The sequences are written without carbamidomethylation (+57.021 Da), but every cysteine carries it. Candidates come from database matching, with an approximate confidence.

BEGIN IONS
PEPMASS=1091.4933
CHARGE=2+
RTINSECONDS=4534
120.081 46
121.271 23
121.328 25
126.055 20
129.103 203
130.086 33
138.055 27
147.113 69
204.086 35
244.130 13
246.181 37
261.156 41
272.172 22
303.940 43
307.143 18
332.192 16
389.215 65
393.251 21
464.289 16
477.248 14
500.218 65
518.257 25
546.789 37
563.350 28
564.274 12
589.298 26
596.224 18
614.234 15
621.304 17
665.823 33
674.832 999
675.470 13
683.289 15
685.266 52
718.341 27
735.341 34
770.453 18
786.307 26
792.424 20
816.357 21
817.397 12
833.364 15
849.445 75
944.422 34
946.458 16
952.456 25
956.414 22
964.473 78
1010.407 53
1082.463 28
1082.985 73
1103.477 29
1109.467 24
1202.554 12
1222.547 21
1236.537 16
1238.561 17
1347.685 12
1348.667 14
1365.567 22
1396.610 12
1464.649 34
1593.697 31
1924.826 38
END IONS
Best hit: NFFTRYDYEEVEAEGANK (prob. 99%)
PTMs: none
Molecular formula: C97H136N24O34
Calculated mass: 2180.9651 Da
Mass error: +3.2 ppm
Share of listed intensity explained: 28%
Backbone bonds with an ion: 10 of 17
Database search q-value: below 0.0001
Taxon: Mus musculus
Neutral mass: 2180.972 Da
Fragment ions: imm. F at 120.081; y1-H2O at 129.103; y1-NH3 at 130.086; y1 at 147.113; y2-NH3 at 244.130; y2 at 261.156; y3 at 332.192; y4 at 389.215; y5 at 518.257; y6 at 589.298; b10++ at 683.289; y7 at 718.341; y8 at 817.397; b7 at 944.422; y9 at 946.458; precursor-NH3++ at 1082.985; b9 at 1236.537; y11 at 1238.561; b10 at 1365.567; b11 at 1464.649; b12 at 1593.697

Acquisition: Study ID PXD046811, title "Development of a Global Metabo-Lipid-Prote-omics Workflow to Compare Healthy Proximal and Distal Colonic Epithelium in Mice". Taxonomy: Mus musculus. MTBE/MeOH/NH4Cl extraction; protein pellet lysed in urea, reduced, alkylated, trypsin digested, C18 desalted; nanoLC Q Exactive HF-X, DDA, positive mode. The sample: genotype: wild type; health: healthy. Digestion: trypsin. Spectra were recorded on Q Exactive HF-X using HCD fragmentation.